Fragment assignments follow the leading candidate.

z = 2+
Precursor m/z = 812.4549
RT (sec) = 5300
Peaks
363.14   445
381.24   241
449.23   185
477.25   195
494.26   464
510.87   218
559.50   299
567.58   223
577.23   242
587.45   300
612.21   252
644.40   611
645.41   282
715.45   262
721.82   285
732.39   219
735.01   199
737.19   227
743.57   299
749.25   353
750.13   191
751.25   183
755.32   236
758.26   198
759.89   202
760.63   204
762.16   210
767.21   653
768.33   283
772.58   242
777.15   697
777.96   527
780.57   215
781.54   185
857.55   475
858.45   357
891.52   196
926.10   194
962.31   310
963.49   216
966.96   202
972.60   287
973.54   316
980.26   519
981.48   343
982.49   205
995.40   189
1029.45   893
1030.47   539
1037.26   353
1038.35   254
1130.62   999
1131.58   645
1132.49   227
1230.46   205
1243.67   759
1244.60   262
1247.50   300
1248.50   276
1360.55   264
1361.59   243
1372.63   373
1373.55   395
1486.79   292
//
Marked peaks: y(5) 587.45, y(6) 644.40, y(7) 743.57, y(8) 857.55, y(9) 972.60, y(10) 1029.45, y(11) 1130.62, y(12) 1243.67, y(13) 1372.63, y(14) 1486.79, b(3) 381.24, b(4) 494.26, b(7) 767.21, b(9) 980.26, b(10) 1037.26, b(12) 1247.50, b(13) 1360.55, b(3)-H2O 363.14, b(4)-NH3 477.25, b(5)-H2O 577.23, b(7)-H2O 749.25, b(9)-H2O 962.31, b(12)-NH3 1230.46, y(6) iso1 645.41, b(7)-H2O iso1 750.13, b(7) iso1 768.33, b(9)-H2O iso1 963.49, y(10) iso1 1030.47, b(10) iso1 1038.35, y(11) iso1 1131.58, y(12) iso1 1244.60, b(12) iso1 1248.50, b(13) iso1 1361.59, y(13) iso1 1373.55
Likeliest peptide: HNELTGDNVGPLILK[+4.0251] 0.99
Formula: C71H114[2H]4N20O23 | Theoretical neutral mass: 1622.8930 Da | Precursor mass error: +1.4 ppm | Bond coverage: 12 of 14 | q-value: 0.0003 | Observed mass: 1622.895 Da

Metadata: Taxonomy: Homo sapiens. Experimental condition: strain: RPE-1; material: cell lysate; extract: GFP nanotrap immunoprecipitation; silac channels: GFP (light), GFP-SNX3 (medium), GFP-SNX12 (heavy). Proteolytic enzyme: trypsin. These are CID spectra acquired on LTQ Orbitrap Velos. The fragment scans are low resolution (about ±0.5 m/z).